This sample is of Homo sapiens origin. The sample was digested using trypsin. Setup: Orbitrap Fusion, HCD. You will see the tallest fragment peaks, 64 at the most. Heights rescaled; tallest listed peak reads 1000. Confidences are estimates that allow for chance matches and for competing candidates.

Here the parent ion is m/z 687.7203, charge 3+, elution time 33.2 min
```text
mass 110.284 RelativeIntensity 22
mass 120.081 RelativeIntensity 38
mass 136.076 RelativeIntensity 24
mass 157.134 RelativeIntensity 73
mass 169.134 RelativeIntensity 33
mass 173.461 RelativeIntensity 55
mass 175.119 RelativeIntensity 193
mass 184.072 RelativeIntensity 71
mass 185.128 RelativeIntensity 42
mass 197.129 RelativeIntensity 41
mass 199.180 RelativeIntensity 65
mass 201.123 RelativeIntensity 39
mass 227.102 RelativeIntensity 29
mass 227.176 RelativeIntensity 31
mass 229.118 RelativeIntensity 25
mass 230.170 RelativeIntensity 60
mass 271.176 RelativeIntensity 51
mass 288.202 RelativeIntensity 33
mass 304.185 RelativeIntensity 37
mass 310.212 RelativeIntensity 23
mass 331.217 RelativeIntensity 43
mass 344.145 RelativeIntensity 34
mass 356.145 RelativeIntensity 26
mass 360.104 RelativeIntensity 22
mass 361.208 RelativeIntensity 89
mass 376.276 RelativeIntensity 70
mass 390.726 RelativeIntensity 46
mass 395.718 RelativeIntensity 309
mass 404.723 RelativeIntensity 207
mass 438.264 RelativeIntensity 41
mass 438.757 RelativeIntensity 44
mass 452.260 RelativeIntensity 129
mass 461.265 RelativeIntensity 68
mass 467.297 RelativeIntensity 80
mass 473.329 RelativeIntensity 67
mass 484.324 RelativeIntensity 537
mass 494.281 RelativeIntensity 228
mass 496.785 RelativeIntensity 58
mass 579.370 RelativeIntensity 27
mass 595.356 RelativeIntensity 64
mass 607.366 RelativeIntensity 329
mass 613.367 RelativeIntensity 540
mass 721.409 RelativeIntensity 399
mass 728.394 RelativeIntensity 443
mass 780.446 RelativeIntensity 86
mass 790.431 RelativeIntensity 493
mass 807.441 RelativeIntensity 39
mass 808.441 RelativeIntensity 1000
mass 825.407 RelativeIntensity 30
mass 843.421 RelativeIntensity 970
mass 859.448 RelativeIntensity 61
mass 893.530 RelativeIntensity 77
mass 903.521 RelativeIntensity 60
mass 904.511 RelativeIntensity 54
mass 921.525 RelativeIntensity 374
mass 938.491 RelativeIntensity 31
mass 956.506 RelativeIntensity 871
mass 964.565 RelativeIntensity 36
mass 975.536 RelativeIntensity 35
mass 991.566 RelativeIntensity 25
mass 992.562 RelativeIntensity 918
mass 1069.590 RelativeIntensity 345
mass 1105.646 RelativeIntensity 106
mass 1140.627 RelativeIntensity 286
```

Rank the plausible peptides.
[TMT6plex]-TYINSLAILDDEPVIR, 0.99

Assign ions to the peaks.
136.08 imm Y
157.13 internal-LA-CO
169.13 internal-PV-CO
175.12 y1
185.13 internal-LA
197.13 internal-PV
199.18 internal-IL-CO
201.12 internal-SL
227.10 internal-EP
227.18 internal-IL
229.12 internal-LD
230.17 cleaved tag
271.18 y2-NH3
288.20 y2
310.21 internal-PVI
331.22 b1
344.15 internal-LDD
360.10 internal-DDE
467.30 y4-NH3
484.32 y4
494.28 b2
579.37 a3
595.36 y5-H2O
607.37 b3
613.37 y5
721.41 b4
728.39 y6
780.45 a5
790.43 b5-H2O
808.44 b5
825.41 y7-H2O
843.42 y7
893.53 a6
903.52 b6-H2O
921.53 b6
938.49 y8-H2O
956.51 y8
964.57 a7
975.54 b7-NH3
992.56 b7
1069.59 y9
1105.65 b8
1140.63 y10

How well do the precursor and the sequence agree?
Theory gives m/z 687.7192; the error is then +1.7 ppm.

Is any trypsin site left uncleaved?
Missed cleavages: none.

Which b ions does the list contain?
b1, b2, b3, b4, b5, b6, b7 and b8.

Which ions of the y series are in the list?
y1, y2, y4, y5, y6, y7, y8, y9 and y10.